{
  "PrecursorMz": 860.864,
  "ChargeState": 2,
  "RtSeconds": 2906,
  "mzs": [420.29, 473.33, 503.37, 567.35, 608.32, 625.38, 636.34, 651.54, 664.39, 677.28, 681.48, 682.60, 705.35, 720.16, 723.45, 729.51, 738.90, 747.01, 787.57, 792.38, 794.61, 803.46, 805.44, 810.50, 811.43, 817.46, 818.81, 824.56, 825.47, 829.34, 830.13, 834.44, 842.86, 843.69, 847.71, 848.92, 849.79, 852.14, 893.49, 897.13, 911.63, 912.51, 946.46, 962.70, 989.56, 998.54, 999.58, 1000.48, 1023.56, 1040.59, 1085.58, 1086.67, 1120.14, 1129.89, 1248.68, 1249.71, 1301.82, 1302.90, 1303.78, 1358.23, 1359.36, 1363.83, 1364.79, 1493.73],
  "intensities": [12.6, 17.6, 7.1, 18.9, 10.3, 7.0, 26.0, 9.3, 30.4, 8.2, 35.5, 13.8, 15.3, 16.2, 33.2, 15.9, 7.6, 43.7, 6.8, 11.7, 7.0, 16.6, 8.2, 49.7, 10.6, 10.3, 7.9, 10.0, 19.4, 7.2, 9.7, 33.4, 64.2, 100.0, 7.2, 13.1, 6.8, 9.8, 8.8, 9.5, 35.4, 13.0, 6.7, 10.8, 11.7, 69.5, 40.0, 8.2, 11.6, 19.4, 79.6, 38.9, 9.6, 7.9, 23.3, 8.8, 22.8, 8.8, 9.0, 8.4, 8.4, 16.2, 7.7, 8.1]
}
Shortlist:
1) DIEDYSSTENFGSEK: 99%
Monoisotopic mass: 1719.7112 Da | Bonds covered: 11 of 14 | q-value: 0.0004 | From protein: Beta-glucosidase (SAMN02745229_00733, A0A1M5U735) | Position in protein: 230-244 | Organism: Butyrivibrio fibrisolvens | Order not shown by the fragments: G12-K15
Fragment assignments:
420.29,y4
473.33,b4
567.35,y5
608.32,a5
636.34,b5
664.39,y6-NH3
681.48,y6
705.35,b6-H2O
723.45,b6
747.01,y13²⁺
792.38,b7-H2O
794.61,y14-H2O²⁺
803.46,y14²⁺
810.50,y7
811.43,y7 isotope
852.14,parent-H2O²⁺
893.49,b8-H2O
911.63,y8
912.51,y8 isotope
998.54,y9
999.58,y9 isotope
1040.59,b9
1085.58,y10
1086.67,y10 isotope
1248.68,y11
1249.71,y11 isotope
1363.83,y12
1364.79,y12 isotope

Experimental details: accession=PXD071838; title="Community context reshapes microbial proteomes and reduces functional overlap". The enzyme used for digestion was trypsin. Fragmentation type: CID. Expect fragment mass errors of up to 0.5 m/z.